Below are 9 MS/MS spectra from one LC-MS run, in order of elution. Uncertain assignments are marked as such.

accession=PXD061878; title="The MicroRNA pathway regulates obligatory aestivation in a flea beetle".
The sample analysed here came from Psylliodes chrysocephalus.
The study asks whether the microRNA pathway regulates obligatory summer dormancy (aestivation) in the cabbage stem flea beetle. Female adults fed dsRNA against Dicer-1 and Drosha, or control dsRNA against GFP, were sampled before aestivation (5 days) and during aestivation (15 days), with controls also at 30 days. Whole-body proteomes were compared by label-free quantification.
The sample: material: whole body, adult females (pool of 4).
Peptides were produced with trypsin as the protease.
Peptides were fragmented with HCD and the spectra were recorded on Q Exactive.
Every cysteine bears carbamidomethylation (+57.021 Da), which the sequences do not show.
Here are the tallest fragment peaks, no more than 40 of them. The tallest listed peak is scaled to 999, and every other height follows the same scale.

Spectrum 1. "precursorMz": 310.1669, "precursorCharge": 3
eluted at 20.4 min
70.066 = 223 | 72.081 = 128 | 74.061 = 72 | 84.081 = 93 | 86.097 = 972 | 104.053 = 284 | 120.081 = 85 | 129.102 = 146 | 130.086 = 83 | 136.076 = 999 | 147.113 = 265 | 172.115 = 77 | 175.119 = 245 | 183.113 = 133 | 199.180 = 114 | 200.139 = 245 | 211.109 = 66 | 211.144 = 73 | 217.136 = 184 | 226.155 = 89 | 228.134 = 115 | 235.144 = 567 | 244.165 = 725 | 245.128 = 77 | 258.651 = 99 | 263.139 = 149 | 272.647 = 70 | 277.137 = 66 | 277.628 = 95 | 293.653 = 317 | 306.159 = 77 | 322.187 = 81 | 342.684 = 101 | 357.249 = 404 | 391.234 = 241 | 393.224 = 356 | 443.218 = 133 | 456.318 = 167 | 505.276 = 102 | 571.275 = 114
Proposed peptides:
1) MLLQHMR: 0.90
Peak annotations:
mz,ion
86.097,L/I immonium
104.053,M immonium
175.119,y1
217.136,a2
443.218,y3
571.275,y4
342.684,y5^2
277.628,y4-NH3^2
306.159,y2

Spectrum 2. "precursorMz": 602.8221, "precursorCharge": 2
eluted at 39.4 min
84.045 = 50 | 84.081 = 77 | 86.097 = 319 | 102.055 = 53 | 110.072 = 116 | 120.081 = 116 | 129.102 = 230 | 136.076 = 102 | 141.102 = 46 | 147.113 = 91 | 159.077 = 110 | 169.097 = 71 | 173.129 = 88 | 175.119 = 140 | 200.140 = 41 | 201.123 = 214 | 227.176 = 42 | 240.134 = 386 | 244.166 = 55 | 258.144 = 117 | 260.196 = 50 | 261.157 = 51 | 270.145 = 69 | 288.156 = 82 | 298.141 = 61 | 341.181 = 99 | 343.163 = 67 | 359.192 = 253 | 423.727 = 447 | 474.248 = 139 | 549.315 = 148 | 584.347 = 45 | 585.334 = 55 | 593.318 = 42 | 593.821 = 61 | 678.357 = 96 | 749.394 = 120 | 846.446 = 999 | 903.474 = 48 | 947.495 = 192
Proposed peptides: none found

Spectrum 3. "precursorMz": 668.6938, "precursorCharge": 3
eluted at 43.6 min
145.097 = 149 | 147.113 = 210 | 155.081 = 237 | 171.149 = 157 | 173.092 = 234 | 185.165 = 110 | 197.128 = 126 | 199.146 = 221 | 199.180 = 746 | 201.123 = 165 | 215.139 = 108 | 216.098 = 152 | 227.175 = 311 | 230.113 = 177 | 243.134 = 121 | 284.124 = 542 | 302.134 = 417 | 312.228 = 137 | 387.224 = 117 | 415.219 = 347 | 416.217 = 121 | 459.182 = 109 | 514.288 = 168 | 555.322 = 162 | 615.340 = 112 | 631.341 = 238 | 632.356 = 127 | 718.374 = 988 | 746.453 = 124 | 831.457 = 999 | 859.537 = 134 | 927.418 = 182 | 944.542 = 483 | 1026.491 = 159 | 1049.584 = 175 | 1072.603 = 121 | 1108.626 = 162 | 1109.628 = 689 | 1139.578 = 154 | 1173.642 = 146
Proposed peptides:
1) ATEIVTSQTQILSNEQIK selected as M+1: 0.99
Peak annotations:
mz,ion
831.457,y7
718.374,y6
199.180,internal IL-CO
284.124,b3-H2O
944.542,y8
302.134,b3
415.219,b4
227.175,internal IL
631.341,y5
155.081,b2-H2O
173.092,b2
147.113,y1
230.113,internal QT
514.288,b5
201.123,internal VT
216.098,internal SQ
145.097,a2
1173.642,y10
243.134,internal EI
1072.603,y9
416.217,internal VTSQ
387.224,a4
615.340,b6
459.182,internal SNEQ
215.139,internal EI-CO

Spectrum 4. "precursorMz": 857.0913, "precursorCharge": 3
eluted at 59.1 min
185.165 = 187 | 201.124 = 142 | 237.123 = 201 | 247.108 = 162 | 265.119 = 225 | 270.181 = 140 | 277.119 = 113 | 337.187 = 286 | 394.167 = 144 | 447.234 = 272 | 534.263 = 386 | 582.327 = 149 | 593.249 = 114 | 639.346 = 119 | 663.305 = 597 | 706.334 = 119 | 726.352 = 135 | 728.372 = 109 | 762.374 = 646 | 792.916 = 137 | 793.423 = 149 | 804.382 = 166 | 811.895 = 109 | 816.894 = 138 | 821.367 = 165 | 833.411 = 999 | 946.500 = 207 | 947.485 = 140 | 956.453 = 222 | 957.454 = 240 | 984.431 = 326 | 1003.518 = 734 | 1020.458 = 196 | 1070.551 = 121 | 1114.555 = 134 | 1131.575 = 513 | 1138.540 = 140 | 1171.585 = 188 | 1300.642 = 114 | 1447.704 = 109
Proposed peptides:
1) YTEAQLDYPGVTVQGIAVESGQSR selected as M+1: 0.99
Peak annotations:
mz,ion
833.411,y8
1003.518,y10
762.374,y7
663.305,y6
1131.575,y11
534.263,y5
984.431,b8
447.234,y4
265.119,b2
946.500,y9
237.123,a2
821.367,b7
247.108,b2-H2O
793.423,y16^2 M+1
582.327,internal PGVTVQ
201.124,internal VT
792.916,y16^2
1114.555,y11-NH3
706.334,b6

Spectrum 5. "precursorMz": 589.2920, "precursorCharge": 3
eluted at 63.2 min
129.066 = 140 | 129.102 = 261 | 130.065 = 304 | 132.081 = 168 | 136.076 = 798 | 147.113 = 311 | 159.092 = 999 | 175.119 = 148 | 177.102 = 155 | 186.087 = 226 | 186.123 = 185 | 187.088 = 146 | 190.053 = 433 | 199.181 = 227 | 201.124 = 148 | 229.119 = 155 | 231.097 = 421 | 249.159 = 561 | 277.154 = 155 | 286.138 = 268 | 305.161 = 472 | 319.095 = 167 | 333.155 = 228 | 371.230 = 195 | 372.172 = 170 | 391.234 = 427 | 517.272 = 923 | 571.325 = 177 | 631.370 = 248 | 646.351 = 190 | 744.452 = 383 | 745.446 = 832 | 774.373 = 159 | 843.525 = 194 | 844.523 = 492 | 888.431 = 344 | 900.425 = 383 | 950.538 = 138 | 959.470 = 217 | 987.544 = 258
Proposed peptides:
1) LDGIFCVAGGWAGGNAAK selected as M+2: 0.90
Peak annotations:
mz,ion
159.092,W immonium
517.272,y6
888.431,y10
147.113,y1
286.138,b3
129.102,y1-H2O
186.087,internal AGG
959.470,y11
229.119,b2
201.124,a2

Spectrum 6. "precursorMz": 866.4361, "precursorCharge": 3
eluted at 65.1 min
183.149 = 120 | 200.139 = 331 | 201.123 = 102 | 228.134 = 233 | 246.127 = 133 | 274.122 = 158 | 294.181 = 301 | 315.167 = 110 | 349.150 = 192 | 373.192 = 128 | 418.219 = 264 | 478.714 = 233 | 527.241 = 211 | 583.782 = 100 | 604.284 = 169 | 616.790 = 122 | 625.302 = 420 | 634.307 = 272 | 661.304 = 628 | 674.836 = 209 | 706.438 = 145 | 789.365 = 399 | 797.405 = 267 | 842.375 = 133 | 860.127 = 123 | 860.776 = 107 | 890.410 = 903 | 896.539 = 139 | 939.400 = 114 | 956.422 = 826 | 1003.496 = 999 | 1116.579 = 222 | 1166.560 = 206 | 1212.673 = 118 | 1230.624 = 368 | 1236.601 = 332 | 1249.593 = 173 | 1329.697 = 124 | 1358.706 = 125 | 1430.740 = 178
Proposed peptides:
1) NLFHSENNPLTVNILTQGGEGWR selected as M+1: 0.99
Peak annotations:
mz,ion
1003.496,y9
890.410,y8
956.422,b8
661.304,y6
625.302,b11-H2O^2
789.365,y7
1230.624,y11
200.139,a2
634.307,b11^2
797.405,b14^2
418.219,y3
478.714,b8^2
228.134,b2
1116.579,y10
527.241,b9^2
674.836,b12-H2O^2
1166.560,b10
1430.740,y13
1249.593,b11-H2O
604.284,y5
842.375,b7
1329.697,y12
939.400,b8-NH3
315.167,internal TVN
201.123,internal TV
583.782,b10^2

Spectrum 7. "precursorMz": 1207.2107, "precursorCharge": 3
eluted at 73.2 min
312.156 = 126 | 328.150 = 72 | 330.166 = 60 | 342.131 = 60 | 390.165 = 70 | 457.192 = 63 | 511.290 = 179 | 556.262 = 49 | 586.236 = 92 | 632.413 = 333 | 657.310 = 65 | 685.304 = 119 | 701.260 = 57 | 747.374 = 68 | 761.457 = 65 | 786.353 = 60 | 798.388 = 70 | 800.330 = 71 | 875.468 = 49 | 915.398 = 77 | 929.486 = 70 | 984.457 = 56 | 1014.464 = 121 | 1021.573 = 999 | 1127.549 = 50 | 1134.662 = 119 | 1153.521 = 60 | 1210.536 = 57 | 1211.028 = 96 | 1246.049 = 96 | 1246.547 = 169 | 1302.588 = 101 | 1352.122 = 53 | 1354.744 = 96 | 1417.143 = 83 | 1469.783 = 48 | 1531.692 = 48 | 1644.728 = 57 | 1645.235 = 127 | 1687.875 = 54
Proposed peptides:
1) LTDPETEEVLADCMGQEDDDGYIPYEPFLKK selected as M+2: 0.90
Peak annotations:
mz,ion
1021.573,y8
632.413,y5
511.290,y8^2
1246.547,y21^2 M+1
1645.235,y28^2 M+1
312.156,b3-H2O
1014.464,b9
685.304,internal PETEEV
1134.662,y9
1302.588,y22^2
1211.028,y20^2 M+1
1354.744,y11
1246.049,y21^2
586.236,internal PETEE
915.398,b8
328.150,internal PET
390.165,internal PYE
747.374,internal PYEPFL
657.310,b6
761.457,y6
457.192,internal PETE
330.166,b3
342.131,internal DPE
786.353,b7
1210.536,y20^2
1644.728,y28^2
1352.122,y23^2
1127.549,b10
556.262,b5
1531.692,y26^2
1469.783,y12

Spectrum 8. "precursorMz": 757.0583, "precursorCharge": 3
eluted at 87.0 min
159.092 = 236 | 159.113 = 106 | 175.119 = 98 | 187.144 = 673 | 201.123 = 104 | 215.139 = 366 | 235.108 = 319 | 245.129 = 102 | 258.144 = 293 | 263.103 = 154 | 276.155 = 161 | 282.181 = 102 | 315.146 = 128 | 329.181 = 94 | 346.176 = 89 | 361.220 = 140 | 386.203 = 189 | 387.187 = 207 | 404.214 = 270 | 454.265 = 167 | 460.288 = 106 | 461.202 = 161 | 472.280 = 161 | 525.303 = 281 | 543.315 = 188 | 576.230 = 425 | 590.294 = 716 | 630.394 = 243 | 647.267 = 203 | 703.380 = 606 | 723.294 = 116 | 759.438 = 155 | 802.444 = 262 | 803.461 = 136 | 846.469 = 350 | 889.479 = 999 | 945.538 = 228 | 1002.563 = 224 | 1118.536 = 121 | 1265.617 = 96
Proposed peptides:
1) TLTGVAPFTDDFISVLWQEK selected as M+2: 0.99
Peak annotations:
mz,ion
889.479,y7
590.294,y4
187.144,a2
703.380,y5
576.230,internal PFTDD
215.139,b2
235.108,internal DF-CO
258.144,y2-H2O
525.303,b6-H2O
404.214,y3
802.444,y6
159.092,W immonium
1002.563,y8
387.187,y3-NH3
386.203,y3-H2O
543.315,b6
454.265,b5-H2O
276.155,y2
472.280,b5
461.202,internal PFTD
263.103,internal DF
315.146,internal WQ
1118.536,b11
723.294,internal PFTDDF
201.123,internal IS
245.129,internal PF
1265.617,b12
329.181,internal TGVA
346.176,internal PFT

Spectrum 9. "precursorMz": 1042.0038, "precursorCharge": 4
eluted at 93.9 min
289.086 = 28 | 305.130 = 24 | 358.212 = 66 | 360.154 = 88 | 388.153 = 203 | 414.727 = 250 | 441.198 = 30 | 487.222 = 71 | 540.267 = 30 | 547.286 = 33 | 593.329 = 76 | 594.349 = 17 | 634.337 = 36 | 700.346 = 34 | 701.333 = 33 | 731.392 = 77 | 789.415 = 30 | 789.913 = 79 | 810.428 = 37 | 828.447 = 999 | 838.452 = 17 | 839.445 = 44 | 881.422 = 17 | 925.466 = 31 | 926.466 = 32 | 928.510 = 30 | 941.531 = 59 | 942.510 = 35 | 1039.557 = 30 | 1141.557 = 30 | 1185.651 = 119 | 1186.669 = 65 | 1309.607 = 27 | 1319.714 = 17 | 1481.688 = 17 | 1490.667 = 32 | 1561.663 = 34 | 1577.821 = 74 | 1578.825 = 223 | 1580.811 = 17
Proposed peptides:
1) AIFNTGNSGLEAATAWIMEHIADSDFTDPFIPPGLETSK selected as M+1: 0.55
Peak annotations:
mz,ion
828.447,y8
414.727,y8^2
1185.651,y11
360.154,internal DPF
731.392,y7
593.329,y11^2
358.212,internal PFI
941.531,y9
810.428,y8-H2O
634.337,y6
700.346,b7-H2O
547.286,b5
701.333,b7-NH3
1141.557,b22-NH3^2